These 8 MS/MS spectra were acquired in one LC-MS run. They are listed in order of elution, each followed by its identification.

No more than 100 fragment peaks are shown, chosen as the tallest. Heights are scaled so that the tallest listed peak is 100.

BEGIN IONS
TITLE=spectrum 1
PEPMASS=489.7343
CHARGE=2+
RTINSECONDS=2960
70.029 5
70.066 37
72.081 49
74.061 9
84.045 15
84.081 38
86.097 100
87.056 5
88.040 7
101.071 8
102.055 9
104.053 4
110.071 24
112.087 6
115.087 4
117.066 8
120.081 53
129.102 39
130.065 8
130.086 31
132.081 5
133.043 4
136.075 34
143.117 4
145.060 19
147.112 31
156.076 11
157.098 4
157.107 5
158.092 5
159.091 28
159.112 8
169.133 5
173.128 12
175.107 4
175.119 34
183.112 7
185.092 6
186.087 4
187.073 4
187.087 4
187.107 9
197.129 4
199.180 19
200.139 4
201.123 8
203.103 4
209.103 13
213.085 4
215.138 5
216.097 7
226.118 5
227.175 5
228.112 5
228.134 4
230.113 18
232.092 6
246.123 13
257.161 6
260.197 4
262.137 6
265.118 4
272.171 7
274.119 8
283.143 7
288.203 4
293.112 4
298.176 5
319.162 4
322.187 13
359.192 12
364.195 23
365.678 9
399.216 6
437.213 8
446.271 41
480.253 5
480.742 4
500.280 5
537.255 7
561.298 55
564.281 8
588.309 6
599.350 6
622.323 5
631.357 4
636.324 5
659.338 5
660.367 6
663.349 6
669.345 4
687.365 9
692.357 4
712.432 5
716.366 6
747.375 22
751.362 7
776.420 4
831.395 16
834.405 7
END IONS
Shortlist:
- SGM(ox)VC(cam)RPR, 98%
Order taken from the database: S1-G2, V4-R6
Matched peaks: 70.066 is P immonium; 72.081 is V immonium; 104.053 is M immonium; 112.087 is R-NH3 immonium; 117.066 is a2; 133.043 is C(cam) immonium; 145.060 is b2; 157.107 is y1-H2O; 158.092 is y1-NH3; 175.119 is y1; 272.171 is y2; 687.365 is y5; 834.405 is y6

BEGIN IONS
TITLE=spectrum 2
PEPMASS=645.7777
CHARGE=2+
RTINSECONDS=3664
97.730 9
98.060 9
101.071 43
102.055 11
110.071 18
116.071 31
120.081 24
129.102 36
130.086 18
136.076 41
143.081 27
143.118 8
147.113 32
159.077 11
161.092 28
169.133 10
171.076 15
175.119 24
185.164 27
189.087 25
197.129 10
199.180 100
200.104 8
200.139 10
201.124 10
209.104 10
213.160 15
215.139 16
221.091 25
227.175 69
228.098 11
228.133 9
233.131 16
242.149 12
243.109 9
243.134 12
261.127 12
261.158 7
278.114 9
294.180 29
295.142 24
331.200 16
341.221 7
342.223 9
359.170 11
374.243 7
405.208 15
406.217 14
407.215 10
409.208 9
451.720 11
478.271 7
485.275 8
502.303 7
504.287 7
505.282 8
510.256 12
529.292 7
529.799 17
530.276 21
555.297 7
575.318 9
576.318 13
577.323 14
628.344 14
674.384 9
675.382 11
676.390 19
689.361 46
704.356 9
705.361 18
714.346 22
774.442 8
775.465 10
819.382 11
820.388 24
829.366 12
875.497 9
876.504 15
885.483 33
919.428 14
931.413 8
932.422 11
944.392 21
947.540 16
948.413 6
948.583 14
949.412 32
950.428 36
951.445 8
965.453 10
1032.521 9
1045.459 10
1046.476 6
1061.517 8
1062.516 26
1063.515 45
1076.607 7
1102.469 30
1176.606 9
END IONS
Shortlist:
- STGTDDGFTDFK, 99%
Order taken from the database: S1-T2, G3-T4, G7-F8
Matched peaks: 120.081 is F immonium; 129.102 is y1-H2O; 130.086 is y1-NH3; 147.113 is y1; 161.092 is a2; 171.076 is b2-H2O; 189.087 is b2; 228.098 is b3-H2O; 294.180 is y2; 409.208 is y3; 510.256 is y4; 714.346 is y6; 829.366 is y7; 944.392 is y8; 1102.469 is y10

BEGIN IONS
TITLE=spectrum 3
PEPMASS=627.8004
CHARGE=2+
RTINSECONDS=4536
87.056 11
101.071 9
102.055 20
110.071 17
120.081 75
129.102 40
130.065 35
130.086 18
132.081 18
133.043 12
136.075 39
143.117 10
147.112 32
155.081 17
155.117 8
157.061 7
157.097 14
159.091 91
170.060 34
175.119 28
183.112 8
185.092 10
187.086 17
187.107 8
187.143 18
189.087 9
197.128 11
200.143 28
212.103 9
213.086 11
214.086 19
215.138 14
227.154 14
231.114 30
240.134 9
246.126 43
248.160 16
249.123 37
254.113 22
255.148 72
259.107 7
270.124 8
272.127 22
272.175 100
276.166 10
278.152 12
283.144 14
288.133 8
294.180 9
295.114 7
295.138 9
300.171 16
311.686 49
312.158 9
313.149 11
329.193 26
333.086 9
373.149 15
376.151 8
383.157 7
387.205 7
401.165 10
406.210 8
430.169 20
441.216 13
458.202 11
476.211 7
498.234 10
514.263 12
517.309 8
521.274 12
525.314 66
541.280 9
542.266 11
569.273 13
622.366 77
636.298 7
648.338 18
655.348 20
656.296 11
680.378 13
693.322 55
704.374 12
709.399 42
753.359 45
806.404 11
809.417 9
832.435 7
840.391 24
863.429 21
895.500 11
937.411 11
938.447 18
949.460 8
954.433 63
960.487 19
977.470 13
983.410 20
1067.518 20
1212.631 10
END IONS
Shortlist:
- WLNSPNTYMK with an M+1 precursor, 90%
Order taken from the database: P5-N6
Matched peaks: 87.056 is N immonium; 129.102 is y1-H2O; 130.086 is y1-NH3; 136.075 is Y immonium; 147.112 is y1; 159.091 is W immonium; 272.175 is a2; 278.152 is y2; 295.138 is int. PNT-H2O; 300.171 is b2; 313.149 is int. PNT; 441.216 is y3; 476.211 is int. PNTY; 542.266 is y4; 753.359 is y6; 840.391 is y7; 937.411 is y8-NH3; 954.433 is y8; 1067.518 is y9

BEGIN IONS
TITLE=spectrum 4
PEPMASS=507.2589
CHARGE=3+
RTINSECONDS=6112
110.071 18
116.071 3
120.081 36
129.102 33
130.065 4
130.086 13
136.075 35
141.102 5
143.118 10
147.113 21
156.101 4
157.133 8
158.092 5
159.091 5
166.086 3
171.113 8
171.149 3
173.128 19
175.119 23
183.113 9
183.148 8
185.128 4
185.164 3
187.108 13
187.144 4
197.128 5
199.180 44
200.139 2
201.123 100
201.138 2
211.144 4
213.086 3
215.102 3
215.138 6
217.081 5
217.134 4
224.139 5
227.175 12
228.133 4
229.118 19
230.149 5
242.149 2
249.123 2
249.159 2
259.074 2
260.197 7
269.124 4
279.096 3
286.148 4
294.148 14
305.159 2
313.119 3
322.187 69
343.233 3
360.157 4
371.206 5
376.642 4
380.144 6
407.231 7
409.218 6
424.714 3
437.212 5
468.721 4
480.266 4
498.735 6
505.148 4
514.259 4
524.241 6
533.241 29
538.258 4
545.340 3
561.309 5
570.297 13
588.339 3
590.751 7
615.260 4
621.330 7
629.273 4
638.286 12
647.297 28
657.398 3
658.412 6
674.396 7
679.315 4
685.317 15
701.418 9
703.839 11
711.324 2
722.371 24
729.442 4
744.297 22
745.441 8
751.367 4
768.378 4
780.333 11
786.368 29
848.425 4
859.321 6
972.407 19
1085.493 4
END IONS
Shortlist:
- LLLDERPMDDFR, 99%
Order taken from the database: P7-D9
Matched peaks: 120.081 is F immonium; 158.092 is y1-NH3; 175.119 is y1; 199.180 is a2; 227.175 is b2; 305.159 is y2-NH3; 322.187 is y2; 437.212 is y3; 468.721 is y7++; 514.259 is int. LDER; 524.241 is y8-H2O++; 533.241 is y8++; 590.751 is y9++; 638.286 is y10-H2O++; 647.297 is y10++; 703.839 is y11++; 780.333 is y6

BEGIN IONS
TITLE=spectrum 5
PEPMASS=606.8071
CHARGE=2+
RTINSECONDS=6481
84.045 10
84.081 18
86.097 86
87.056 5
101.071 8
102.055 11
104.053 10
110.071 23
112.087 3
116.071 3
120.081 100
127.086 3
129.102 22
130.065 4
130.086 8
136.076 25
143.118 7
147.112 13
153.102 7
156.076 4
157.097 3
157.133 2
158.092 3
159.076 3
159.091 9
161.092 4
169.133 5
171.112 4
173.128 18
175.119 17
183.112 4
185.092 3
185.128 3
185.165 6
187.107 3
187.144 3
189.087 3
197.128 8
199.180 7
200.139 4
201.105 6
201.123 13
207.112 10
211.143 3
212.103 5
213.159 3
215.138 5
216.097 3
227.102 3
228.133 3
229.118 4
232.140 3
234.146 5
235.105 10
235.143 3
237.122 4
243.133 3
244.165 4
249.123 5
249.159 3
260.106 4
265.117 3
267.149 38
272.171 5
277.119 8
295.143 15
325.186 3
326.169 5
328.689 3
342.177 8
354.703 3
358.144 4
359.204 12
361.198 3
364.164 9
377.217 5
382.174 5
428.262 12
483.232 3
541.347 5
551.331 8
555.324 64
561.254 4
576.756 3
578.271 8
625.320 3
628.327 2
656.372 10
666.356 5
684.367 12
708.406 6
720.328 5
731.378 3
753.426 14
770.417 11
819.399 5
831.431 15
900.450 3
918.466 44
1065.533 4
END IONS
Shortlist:
- FFSFEPVPSR, 99%
Order taken from the database: P6-V7, P8-S9
Matched peaks: 84.045 is E-H2O immonium; 102.055 is E immonium; 112.087 is R-NH3 immonium; 120.081 is F immonium; 158.092 is y1-NH3; 175.119 is y1; 267.149 is a2; 295.143 is b2; 326.169 is int. EPV; 342.177 is y3-NH3; 359.204 is y3; 364.164 is b3-H2O; 382.174 is b3; 555.324 is y5; 666.356 is y6-H2O; 684.367 is y6; 831.431 is y7; 900.450 is y8-H2O; 918.466 is y8; 1065.533 is y9

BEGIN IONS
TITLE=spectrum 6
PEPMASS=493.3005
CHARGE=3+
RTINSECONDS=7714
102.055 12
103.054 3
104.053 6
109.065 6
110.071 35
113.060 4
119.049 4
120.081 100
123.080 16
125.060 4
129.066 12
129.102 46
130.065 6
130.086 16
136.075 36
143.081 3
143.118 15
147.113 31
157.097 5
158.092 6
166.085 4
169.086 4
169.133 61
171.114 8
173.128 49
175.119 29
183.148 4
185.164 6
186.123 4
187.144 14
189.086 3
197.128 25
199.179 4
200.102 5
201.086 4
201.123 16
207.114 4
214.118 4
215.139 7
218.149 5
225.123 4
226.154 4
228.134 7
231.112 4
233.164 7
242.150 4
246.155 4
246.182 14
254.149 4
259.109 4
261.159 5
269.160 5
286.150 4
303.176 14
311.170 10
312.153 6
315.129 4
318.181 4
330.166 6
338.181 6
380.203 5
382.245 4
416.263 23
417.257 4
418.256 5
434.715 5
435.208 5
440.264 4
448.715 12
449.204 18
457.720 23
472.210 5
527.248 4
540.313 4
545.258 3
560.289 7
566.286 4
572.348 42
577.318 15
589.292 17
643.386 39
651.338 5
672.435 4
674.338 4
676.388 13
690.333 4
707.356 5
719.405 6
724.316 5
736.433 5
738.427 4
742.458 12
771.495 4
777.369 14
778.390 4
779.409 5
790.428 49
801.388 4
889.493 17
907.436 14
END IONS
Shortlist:
- VGINVGPVVAGVIGAR, 99%
Order taken from the database: V1-G2, I3-G6, P7-V8, G11-V12
Matched peaks: 129.102 is a2; 157.097 is b2; 158.092 is y1-NH3; 175.119 is y1; 228.134 is int. VAG; 242.150 is int. IGA; 246.155 is y2; 254.149 is int. VGP; 286.150 is y3-NH3; 303.176 is y3; 416.263 is y4; 540.313 is b6; 572.348 is y6; 643.386 is y7; 719.405 is b8-NH3; 736.433 is b8; 742.458 is y8

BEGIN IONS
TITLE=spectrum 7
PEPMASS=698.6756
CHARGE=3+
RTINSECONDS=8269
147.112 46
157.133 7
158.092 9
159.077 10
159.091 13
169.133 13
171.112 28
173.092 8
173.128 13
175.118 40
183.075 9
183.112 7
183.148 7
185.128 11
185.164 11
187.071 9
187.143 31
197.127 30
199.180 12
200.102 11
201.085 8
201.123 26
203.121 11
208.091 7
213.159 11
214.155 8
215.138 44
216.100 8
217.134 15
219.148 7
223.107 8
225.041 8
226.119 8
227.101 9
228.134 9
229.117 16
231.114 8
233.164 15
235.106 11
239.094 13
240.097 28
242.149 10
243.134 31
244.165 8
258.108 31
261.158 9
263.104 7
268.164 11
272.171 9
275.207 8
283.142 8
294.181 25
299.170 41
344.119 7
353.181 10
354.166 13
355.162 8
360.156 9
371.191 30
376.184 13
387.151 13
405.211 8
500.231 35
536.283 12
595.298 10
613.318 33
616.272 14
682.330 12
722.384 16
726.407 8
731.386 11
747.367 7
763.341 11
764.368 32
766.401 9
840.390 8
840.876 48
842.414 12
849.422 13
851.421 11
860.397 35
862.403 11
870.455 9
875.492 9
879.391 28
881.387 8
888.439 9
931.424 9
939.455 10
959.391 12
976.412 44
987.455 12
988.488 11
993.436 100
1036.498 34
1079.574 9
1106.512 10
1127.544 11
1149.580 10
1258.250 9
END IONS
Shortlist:
- LEQEILDFINDNNNQFK, 99%
Order taken from the database: L1-E2, D7-F8, N14-Q15
Matched peaks: 147.112 is y1; 215.138 is a2; 243.134 is b2; 294.181 is y2; 344.119 is int. NDN; 353.181 is b3-H2O; 354.166 is b3-NH3; 371.191 is b3; 376.184 is int. LDF; 387.151 is int. EQE; 405.211 is y3-NH3; 500.231 is b4; 536.283 is y4; 595.298 is b5-H2O; 613.318 is b5; 726.407 is b6; 764.368 is y6; 862.403 is y14++; 879.391 is y7; 976.412 is y8-NH3; 988.488 is b8; 993.436 is y8; 1106.512 is y9

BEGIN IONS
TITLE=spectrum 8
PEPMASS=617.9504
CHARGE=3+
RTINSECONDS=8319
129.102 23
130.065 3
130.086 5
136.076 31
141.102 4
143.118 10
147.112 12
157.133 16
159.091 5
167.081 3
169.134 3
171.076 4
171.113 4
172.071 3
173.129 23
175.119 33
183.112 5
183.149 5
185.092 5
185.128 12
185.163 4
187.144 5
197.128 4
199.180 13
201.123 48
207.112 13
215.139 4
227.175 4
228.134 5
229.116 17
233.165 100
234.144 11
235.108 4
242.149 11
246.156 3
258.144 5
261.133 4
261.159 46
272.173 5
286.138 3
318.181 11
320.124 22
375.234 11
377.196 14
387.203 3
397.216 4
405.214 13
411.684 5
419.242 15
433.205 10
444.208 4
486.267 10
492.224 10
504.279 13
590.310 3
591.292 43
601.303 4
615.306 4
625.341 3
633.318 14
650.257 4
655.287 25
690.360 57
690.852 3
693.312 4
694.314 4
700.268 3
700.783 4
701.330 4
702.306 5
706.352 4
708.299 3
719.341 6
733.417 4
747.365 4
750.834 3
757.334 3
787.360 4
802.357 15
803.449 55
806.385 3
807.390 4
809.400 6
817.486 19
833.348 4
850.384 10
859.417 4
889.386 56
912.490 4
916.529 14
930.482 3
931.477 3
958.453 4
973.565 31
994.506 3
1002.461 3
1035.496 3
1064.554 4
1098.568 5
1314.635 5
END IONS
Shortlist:
- TVGM(ox)LSNMISFYDMAR, 98%
Order taken from the database: T1-V2, M4-N7
Matched peaks: 136.076 is Y immonium; 173.129 is a2; 175.119 is y1; 183.112 is b2-H2O; 201.123 is b2; 246.156 is y2; 258.144 is b3; 377.196 is y3; 492.224 is y4; 655.287 is y5; 701.330 is b7-H2O; 702.306 is b7-NH3; 719.341 is b7; 802.357 is y6; 833.348 is b8-NH3; 850.384 is b8; 889.386 is y7; 1002.461 is y8
Likely also present: GDFILVGDLMR [z=2] - 320.124 is b3; 419.242 is y3; 433.205 is b4; 591.292 is y5; 690.360 is y6; 803.449 is y7; 916.529 is y8

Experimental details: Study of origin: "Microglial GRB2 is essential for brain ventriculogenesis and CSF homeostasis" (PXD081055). The sample comes from Mus musculus. Whole brain lysed in RIPA, reduced, alkylated, chloroform/methanol precipitated, LysC/trypsin digested, C18 desalted; nanoLC (nanoACQUITY C18, 180 min gradient) on Q Exactive Plus, data-dependent top-20 HCD, label-free quantification. Sample conditions: material: whole brain; genotype: wild type (Grb2 fl/fl control). Digestion was done with trypsin. Acquisition details: instrument Q Exactive Plus, fragmentation HCD.